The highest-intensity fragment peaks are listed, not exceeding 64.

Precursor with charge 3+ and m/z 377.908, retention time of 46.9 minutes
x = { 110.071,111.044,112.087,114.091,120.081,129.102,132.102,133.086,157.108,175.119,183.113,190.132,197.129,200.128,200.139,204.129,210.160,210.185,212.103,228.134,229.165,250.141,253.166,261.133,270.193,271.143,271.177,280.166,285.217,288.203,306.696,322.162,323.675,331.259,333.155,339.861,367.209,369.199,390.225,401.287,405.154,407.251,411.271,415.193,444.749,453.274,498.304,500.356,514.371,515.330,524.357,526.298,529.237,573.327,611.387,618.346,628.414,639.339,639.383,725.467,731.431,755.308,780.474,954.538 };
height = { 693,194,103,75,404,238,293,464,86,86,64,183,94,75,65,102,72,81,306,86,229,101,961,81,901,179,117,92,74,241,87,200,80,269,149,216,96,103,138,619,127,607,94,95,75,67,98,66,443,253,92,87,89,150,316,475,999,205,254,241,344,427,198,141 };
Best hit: LRHPNILRL (prob. 99%)
Modifications: none; Elemental formula: C51H90N18O11; Intensity explained: 56%; Bond coverage: 7 of 8; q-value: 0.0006; From protein: Aurora kinase A (AURKA, O14965); Residues: 188-196; Species: Homo sapiens; Measured neutral mass: 1130.702 Da; Order taken from the database: L1-R2
Matched peaks:
132.102	y1
288.203	y2
401.287	y3
514.371	y4
628.414	y5
725.467	y6
270.193	b2
407.251	b3
204.129	b3²⁺
618.346	b5
731.431	b6
114.091	y1-H2O
271.177	y2-NH3
611.387	y5-NH3
253.166	b2-NH3
390.225	b3-NH3
200.139	internal NI-CO
212.103	internal PN
228.134	internal NI
110.071	Imm-H
112.087	Imm-R-NH3

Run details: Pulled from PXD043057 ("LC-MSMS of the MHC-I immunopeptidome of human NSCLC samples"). The sample analysed here came from Homo sapiens. Conditions of this sample: material: lung tumor tissue; clinical group: non-small cell lung carcinoma; extract: MHC class I immunoprecipitation (W6/32), eluted peptides. The peptides went into the measurement without being digested by a protease. Mass spectrometer: orbitrap.